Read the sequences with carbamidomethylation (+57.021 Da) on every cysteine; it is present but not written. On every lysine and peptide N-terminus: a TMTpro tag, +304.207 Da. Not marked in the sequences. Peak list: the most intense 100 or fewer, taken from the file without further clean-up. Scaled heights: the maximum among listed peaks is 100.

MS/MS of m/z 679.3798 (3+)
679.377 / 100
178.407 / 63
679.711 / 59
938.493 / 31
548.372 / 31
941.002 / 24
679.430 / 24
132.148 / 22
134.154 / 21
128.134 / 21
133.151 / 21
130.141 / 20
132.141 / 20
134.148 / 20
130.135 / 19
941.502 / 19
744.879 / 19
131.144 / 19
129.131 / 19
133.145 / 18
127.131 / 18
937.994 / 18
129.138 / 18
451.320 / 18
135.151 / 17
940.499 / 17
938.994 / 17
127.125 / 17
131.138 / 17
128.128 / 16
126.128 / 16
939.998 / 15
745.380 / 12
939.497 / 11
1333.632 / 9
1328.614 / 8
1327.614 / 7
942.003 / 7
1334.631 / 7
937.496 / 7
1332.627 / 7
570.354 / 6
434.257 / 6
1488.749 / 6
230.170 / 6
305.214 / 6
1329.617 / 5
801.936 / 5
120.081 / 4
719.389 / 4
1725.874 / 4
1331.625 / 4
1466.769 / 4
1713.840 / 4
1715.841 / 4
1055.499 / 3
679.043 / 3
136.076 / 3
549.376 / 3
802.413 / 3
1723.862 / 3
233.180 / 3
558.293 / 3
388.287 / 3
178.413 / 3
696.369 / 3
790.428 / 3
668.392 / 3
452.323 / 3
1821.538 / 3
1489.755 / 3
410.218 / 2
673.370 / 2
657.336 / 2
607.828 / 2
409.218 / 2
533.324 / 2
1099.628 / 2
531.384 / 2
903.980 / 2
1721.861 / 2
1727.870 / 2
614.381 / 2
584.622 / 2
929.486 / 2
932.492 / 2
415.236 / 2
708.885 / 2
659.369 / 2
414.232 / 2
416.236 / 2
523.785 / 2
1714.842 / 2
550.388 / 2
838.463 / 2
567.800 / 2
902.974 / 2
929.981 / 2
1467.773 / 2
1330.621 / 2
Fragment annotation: 120.081 -> imm(F), 126.128 -> reporter ion, 127.125 -> reporter ion, 127.131 -> reporter ion, 128.128 -> reporter ion, 128.134 -> reporter ion, 129.131 -> reporter ion, 129.138 -> reporter ion, 130.135 -> reporter ion, 130.141 -> reporter ion, 131.138 -> reporter ion, 131.144 -> reporter ion, 132.141 -> reporter ion, 132.148 -> reporter ion, 133.145 -> reporter ion, 133.151 -> reporter ion, 134.148 -> reporter ion, 134.154 -> reporter ion, 135.151 -> reporter ion, 305.214 -> whole tag, 434.257 -> b1, 451.320 -> y1, 452.323 -> y1 iso1, 533.324 -> b2, 548.372 -> y2, 549.376 -> y2 iso1, 659.369 -> y9 2+, 673.370 -> p-H2O 3+, 679.377 -> p 3+, 679.711 -> p 3+ iso1, 719.389 -> b4, 790.428 -> b5, 801.936 -> y12 2+, 937.496 -> b6, 1099.628 -> y7, 1488.749 -> b11, 1489.755 -> b11 iso1
Peptide: EVGEAFTILSDPK and a sodium ion in place of a proton (+21.982 Da), position not fixed by the fragments
Probability: 0.90
Other candidates: none
Organism: Homo sapiens

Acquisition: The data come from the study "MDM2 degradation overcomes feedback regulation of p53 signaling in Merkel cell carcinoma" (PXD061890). organism=Homo sapiens. Protein cleavage by trypsin. The mass spectrometer used was Orbitrap Fusion Lumos, with HCD as the fragmentation method.